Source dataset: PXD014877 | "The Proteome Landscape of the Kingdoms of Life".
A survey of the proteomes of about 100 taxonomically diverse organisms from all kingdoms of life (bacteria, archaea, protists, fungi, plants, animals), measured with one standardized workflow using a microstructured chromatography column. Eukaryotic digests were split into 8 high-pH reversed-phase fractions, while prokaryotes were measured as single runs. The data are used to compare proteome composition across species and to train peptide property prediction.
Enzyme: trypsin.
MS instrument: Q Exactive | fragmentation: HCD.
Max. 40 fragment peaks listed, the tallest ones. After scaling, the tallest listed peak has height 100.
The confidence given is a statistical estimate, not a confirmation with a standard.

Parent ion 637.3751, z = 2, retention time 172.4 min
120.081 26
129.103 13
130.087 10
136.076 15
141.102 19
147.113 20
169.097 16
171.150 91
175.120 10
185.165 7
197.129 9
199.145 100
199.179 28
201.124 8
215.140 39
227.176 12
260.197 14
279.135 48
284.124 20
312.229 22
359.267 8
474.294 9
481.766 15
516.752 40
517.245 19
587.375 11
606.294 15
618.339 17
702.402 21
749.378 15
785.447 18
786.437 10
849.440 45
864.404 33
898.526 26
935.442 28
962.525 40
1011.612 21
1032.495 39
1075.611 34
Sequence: VVILM[Oxidation]DLDVLK, very strong
Modifications: oxidation on M5 | Explained intensity: 56% | Bond coverage: 9 of 10 | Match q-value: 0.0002 | Source protein: Replication protein A 70 kDa DNA-binding subunit (RPA1, Q5ZJJ2) | Protein's organism: Gallus gallus | Observed mass: 1272.736 Da | Stretches of unproven order: none
Annotated peaks:
mz,ion
129.103,y_1-H2O
130.087,y_1-NH3
147.113,y_1
171.150,a_2
199.145,b_2
199.179,internal-IL-CO
227.176,internal-IL
260.197,y_2
312.229,b_3
359.267,y_3
474.294,y_4
481.766,y_8 2+
587.375,y_5
702.402,y_6
785.447,y_7-CH4SO
849.440,y_7
898.526,y_8-CH4SO
962.525,y_8
1011.612,y_9-CH4SO
1075.611,y_9